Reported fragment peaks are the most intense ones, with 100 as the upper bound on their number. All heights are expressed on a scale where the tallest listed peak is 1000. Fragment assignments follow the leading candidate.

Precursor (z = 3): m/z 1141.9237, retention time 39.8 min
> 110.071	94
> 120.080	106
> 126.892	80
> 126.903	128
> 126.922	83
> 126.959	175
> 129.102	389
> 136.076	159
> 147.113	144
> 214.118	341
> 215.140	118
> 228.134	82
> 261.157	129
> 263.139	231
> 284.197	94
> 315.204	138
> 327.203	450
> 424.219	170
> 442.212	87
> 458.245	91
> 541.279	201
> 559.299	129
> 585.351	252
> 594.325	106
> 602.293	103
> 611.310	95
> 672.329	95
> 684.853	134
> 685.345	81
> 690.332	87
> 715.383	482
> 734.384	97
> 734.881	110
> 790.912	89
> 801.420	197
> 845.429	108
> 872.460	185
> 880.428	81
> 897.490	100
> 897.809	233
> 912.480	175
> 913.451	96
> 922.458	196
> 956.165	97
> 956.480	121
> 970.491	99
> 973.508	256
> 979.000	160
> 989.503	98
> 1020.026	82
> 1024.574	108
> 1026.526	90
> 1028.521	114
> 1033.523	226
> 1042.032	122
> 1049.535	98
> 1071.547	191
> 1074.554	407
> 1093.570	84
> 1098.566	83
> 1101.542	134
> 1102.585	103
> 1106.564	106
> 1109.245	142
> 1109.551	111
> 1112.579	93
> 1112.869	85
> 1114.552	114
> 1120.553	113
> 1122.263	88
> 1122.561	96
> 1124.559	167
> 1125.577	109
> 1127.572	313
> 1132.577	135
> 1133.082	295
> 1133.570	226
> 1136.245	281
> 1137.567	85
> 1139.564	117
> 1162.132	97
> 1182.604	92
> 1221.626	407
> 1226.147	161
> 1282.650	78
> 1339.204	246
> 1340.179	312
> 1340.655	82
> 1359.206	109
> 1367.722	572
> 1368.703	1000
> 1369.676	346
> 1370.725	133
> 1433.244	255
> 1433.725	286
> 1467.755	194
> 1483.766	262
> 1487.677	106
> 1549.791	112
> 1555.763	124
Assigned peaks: 147.113 y1, 315.204 y3, 585.351 y5, 801.420 y7, 872.460 y8, 973.508 y9, 1074.554 y10, 1221.626 y11, 611.310 y11²⁺, 1368.703 y12, 684.853 y12²⁺, 1467.755 y13, 734.384 y13²⁺, 790.912 y14²⁺, 1162.132 y21²⁺, 1339.204 y25²⁺, 1367.722 y26²⁺, 1433.244 y27²⁺, 1483.766 y28²⁺, 214.118 b2, 327.203 b3, 458.245 b4, 559.299 b5, 690.332 b6, 922.458 b18²⁺, 979.000 b19²⁺, 1028.521 b20²⁺, 1226.147 b23²⁺, 129.102 y1-H2O, 956.480 y9-NH3, 1359.206 y26-NH3²⁺, 541.279 b5-H2O, 672.329 b6-H2O, 913.451 b18-H2O²⁺, 970.491 b19-NH3²⁺, 1020.026 b20-NH3²⁺, 1093.570 b21-NH3²⁺, 1136.245 prec-NH3³⁺, 215.140 int. IT, 228.134 int. NL, 120.080 F immonium, 734.881 y13²⁺ isotope
Top hit: VNLMTMGPEGAKITNASQLVFFTTATDRNPAK (0.99)
Mods: none; Molecular formula: C149H243N41O47S2; Monoisotopic mass: 3422.7326 Da; Precursor error: +4.9 ppm; Backbone bonds with an ion: 18 of 31; Residues the ladder does not order: V1-N2, P8-A11, K12-Q18, T26-D27, R28-N29, P30-A31

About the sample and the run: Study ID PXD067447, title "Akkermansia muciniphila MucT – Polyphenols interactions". The sample is from Akkermansia muciniphila ATCC BAA-835. Sample conditions: strain: MucT (ATCC BAA-835); material: cells; medium: basal medium; treatment: vehicle control; time: 12 h. Proteolysis: trypsin. The mass spectrometer used was Orbitrap Exploris 480, with HCD as the fragmentation method.